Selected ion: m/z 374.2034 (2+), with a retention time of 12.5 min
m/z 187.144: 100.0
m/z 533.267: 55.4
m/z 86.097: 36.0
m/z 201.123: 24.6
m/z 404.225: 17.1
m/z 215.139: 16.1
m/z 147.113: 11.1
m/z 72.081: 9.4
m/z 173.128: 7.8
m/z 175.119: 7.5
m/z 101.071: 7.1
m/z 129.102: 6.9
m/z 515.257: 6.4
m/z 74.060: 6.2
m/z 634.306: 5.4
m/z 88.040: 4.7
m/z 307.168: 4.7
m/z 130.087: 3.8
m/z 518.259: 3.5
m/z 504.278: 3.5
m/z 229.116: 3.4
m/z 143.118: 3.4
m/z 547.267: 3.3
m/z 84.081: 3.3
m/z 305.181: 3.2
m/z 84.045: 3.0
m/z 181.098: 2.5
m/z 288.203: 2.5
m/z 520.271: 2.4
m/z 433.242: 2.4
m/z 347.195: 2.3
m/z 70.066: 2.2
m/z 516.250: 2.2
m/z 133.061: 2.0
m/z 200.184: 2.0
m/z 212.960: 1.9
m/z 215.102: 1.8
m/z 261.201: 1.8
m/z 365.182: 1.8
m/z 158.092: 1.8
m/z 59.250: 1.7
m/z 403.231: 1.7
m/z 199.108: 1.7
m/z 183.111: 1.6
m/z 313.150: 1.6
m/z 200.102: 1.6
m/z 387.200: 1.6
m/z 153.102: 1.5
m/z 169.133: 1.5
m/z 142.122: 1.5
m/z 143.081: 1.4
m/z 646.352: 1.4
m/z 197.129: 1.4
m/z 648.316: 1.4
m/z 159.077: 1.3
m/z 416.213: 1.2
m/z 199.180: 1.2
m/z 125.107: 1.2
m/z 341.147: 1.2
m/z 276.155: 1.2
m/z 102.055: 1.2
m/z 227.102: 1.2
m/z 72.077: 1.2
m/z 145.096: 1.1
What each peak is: a2 at 187.144 | y5 at 533.267 | imm. L/I at 86.097 | y4 at 404.225 | b2 at 215.139 | y1 at 175.119 | y5-H2O at 515.257 | a1 at 74.060 | imm. E-H2O at 84.045 | y1-NH3 at 158.092 | y4-NH3 at 387.200 | y6 at 646.352 | b2-H2O at 197.129 | int GT at 159.077 | imm. E at 102.055
Candidate peptides:
1) TIEGTAR (confidence 98%)
PTMs: none | Molecular formula: C30H54N10O12 | Error: -0.0 ppm | Matched intensity: 61% | Backbone bonds with an ion: 4 of 6 | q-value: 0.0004 | Order not fixed by the main ion series: G4-A6

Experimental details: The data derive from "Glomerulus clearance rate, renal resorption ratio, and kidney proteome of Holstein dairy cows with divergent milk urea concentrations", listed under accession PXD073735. Sampled organism(s): Bos taurus. The study asks why Holstein dairy cows with high milk urea concentrations have lower renal clearance of urea, uric acid and creatinine. It compares renal clearance and the kidney cortex and medulla proteome of 9 high-milk-urea cows with 9 low-milk-urea cows kept on the same diet. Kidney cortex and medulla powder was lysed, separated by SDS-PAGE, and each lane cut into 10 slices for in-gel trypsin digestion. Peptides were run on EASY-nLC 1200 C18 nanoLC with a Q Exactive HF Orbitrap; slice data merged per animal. Sample conditions: strain: German Holstein; material: kidney cortex and medulla; medium: total mixed ration, 15% crude protein. The protein sample was treated with trypsin for digestion. MS/MS acquired on Q Exactive HF.